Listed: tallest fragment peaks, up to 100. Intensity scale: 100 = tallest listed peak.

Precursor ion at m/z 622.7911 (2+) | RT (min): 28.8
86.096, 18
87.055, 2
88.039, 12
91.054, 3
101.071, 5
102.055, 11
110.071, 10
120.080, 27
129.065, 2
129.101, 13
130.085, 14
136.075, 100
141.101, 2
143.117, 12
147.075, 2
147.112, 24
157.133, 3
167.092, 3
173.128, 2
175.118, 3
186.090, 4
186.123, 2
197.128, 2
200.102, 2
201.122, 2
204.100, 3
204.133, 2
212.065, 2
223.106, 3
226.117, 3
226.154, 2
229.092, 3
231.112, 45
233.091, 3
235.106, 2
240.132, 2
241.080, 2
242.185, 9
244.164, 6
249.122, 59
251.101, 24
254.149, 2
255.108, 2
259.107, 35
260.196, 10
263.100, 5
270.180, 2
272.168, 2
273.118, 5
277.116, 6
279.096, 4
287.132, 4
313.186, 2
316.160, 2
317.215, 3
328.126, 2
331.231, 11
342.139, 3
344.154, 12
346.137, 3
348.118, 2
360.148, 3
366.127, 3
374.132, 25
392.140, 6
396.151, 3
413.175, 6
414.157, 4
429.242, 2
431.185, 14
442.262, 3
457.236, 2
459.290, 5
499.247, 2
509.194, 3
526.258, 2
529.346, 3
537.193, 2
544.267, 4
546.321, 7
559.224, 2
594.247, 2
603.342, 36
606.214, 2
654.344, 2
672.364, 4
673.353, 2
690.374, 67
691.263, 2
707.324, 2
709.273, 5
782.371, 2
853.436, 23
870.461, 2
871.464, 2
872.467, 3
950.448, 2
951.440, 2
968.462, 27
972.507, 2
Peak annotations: 147.112 [y1 +K], 260.196 [y2 +I], 331.231 [y3 +A], 459.290 [y4 +Q], 546.321 [y5 +S], 603.342 [y6 +G], 690.374 [y7 +S], 853.436 [y8 +Y], 968.462 [y9 +D], 277.116 [b2 +EF], 392.140 [b3 +D], 129.101 [y1-H2O], 130.085 [y1-NH3], 242.185 [y2-H2O], 442.262 [y4-NH3], 672.364 [y7-H2O], 673.353 [y7-NH3], 950.448 [y9-H2O], 951.440 [y9-NH3], 259.107 [b2-H2O], 374.132 [b3-H2O], 537.193 [b4-H2O], 102.055 [a1], 249.122 [a2], 200.102 [int(QA)], 223.106 [int(YS-CO)], 233.091 [int(YS-H2O)], 235.106 [int(FD-CO)], 251.101 [int(YS)], 255.108 [int(GSQ-H2O)], 263.100 [int(FD)], 273.118 [int(GSQ)], 279.096 [int(DY)], 287.132 [int(SQA)], 313.186 [int(QAI)], 344.154 [int(GSQA)], 348.118 [int(DYS-H2O)], 360.148 [int(SGSQ)], 366.127 [int(DYS)], 86.096 [immonium L/I], 88.039 [immonium D], 101.071 [immonium Q], 120.080 [immonium F], 136.075 [immonium Y]
Interpretation: EFDYSGSQAIK (prob. 0.99)
PTMs: none
Formula: C55H81N13O20
Precursor error: -3.6 ppm
Intensity explained: 75%
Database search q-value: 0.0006
From protein: Multifunctional protein CAD (CAD, P27708)
Location: 411-421
Species: Homo sapiens

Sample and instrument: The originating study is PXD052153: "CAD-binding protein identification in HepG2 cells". Sampled organism(s): Homo sapiens. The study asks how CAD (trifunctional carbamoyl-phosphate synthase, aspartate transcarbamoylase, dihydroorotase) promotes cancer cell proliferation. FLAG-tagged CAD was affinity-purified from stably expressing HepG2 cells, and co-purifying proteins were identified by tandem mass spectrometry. Recorded for this sample: strain: HepG2; material: cell lysate; genotype: stable expression of FLAG-tagged CAD; treatment: pull-down with bait FLAG-CAD; extract: anti-FLAG M2 affinity purification, on-bead tryptic digest. Digestion protease: trypsin. Precursors were fragmented using HCD; instrument: Q Exactive.